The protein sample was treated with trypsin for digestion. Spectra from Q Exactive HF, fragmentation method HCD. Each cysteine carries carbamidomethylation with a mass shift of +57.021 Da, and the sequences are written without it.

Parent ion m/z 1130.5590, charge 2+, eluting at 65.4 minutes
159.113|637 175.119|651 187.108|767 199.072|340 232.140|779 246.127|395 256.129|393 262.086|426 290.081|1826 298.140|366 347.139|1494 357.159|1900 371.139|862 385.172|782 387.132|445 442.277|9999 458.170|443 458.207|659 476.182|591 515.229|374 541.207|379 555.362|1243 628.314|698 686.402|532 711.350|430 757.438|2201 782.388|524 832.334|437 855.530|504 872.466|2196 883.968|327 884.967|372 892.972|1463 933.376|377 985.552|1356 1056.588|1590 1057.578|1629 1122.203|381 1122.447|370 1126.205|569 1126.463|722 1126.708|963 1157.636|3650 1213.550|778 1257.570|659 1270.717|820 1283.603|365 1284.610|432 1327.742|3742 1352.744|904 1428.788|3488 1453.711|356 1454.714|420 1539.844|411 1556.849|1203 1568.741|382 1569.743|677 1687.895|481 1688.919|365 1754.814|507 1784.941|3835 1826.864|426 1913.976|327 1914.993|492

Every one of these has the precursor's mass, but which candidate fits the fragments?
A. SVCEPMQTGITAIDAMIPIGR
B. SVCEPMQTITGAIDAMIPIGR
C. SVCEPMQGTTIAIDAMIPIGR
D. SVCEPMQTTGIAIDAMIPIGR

(A)
Matches (b and y ions) = 23 for A, 21 for B, 20 for C and 21 for D.

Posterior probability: 99%
Annotated peaks:
442.277,y4
1784.941,y17
1327.742,y13
1157.636,y11
1428.788,y14
757.438,y7
872.466,y8
357.159,PMQ internal
290.081,CE internal
1056.588,y10
347.139,b3
892.972,y17²⁺
985.552,y9
555.362,y5
1556.849,y15
1270.717,y12
232.140,y2
187.108,b2
628.314,PMQTGI internal
458.207,PMQT internal
1257.570,b12-H2O
175.119,y1
159.113,a2
476.182,b4
686.402,y6
1914.993,y18 M+1
1687.895,y16
387.132,CEP internal
458.170,b4-H2O
832.334,b7
262.086,CE-CO internal
933.376,b8
515.229,PMQTG internal
1913.976,y18
883.968,y17-H2O²⁺